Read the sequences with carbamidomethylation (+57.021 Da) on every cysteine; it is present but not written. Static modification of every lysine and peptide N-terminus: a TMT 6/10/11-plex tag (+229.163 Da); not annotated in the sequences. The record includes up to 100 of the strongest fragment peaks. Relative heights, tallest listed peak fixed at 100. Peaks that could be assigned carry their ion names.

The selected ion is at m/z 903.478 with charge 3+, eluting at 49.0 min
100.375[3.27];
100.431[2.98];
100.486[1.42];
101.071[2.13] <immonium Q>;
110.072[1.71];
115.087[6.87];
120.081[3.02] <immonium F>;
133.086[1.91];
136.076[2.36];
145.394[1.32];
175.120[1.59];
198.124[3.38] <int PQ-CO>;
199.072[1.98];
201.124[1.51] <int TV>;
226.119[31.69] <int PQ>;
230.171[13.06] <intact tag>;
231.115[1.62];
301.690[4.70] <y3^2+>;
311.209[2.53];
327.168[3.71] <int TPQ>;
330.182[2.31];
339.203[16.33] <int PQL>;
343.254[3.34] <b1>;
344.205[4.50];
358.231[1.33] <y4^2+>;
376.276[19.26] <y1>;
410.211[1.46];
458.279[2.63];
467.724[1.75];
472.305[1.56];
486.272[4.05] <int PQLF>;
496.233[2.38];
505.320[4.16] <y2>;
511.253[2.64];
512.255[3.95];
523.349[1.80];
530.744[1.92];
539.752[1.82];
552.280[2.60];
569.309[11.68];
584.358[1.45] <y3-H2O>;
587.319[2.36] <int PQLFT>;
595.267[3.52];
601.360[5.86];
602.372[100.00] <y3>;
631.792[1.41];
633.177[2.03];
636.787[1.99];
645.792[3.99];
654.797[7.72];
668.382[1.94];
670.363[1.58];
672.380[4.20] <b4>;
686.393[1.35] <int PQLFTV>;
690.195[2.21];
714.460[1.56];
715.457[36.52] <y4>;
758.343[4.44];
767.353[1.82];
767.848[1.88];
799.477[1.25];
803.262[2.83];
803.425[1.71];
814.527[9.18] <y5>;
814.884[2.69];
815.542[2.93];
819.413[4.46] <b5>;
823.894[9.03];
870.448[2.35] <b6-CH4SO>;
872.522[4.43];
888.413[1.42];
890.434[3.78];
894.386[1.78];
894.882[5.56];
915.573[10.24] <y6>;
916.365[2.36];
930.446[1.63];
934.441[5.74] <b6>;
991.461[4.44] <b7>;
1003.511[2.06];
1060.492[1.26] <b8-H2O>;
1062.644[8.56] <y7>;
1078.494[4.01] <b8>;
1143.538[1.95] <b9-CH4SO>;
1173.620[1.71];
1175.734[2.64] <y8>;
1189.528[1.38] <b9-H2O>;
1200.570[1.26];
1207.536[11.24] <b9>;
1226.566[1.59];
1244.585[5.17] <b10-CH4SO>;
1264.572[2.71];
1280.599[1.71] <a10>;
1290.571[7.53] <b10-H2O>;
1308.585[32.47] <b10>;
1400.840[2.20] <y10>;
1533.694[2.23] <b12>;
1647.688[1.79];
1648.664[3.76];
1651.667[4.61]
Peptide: IEEAM(ox)DGSETPQLFTVLPEK
Chance of being right: 0.99
Elemental formula: C114[13C]8H196N24[15N]2O40S
Calculated monoisotopic mass: 2707.4032 Da
Share of listed intensity explained: 68%
Backbone bonds with an ion: 16 of 19
Observed mass: 2707.412 Da
Residues whose order the peaks leave open: E2-A4, P11-Q12

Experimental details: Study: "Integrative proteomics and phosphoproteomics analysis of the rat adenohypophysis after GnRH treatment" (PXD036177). Species sampled: Rattus norvegicus. The sample: material: adenohypophysis; multiplexed conditions: negative control and GnRH (gonadorelin) treated. Digestion: trypsin. Precursors were fragmented using HCD; instrument: Q Exactive HF.